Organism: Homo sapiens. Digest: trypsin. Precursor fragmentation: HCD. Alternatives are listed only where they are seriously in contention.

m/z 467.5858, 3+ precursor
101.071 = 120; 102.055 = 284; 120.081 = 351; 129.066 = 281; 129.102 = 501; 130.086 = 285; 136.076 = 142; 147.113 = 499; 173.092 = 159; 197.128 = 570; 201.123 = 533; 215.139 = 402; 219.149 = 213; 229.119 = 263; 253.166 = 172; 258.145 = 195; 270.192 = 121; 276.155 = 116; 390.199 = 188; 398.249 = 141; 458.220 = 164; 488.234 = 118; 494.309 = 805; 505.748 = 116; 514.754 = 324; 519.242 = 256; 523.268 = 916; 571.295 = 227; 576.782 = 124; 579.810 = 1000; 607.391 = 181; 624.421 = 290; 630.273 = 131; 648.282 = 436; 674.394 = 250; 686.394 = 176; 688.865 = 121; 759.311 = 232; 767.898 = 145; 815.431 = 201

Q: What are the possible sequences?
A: EILRLQEENEK
Confidence: 0.99

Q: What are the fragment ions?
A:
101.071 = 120 [imm(Q)]; 102.055 = 284 [a1]; 120.081 = 351 [n/a]; 129.066 = 281 [n/a]; 129.102 = 501 [y1-H2O]; 130.086 = 285 [y1-NH3]; 136.076 = 142 [n/a]; 147.113 = 499 [y1]; 173.092 = 159 [n/a]; 197.128 = 570 [n/a]; 201.123 = 533 [n/a]; 215.139 = 402 [a2]; 219.149 = 213 [n/a]; 229.119 = 263 [n/a]; 253.166 = 172 [n/a]; 258.145 = 195 [y2-H2O]; 270.192 = 121 [internal-LR]; 276.155 = 116 [y2]; 390.199 = 188 [y3]; 398.249 = 141 [internal-RLQ]; 458.220 = 164 [n/a]; 488.234 = 118 [n/a]; 494.309 = 805 [b4-H2O]; 505.748 = 116 [n/a]; 514.754 = 324 [y8-NH3^2+]; 519.242 = 256 [y4]; 523.268 = 916 [y8^2+]; 571.295 = 227 [y9-NH3^2+]; 576.782 = 124 [n/a]; 579.810 = 1000 [y9^2+]; 607.391 = 181 [b5-H2O]; 624.421 = 290 [n/a]; 630.273 = 131 [y5-H2O]; 648.282 = 436 [y5]; 674.394 = 250 [n/a]; 686.394 = 176 [n/a]; 688.865 = 121 [n/a]; 759.311 = 232 [y6-NH3]; 767.898 = 145 [n/a]; 815.431 = 201 [n/a]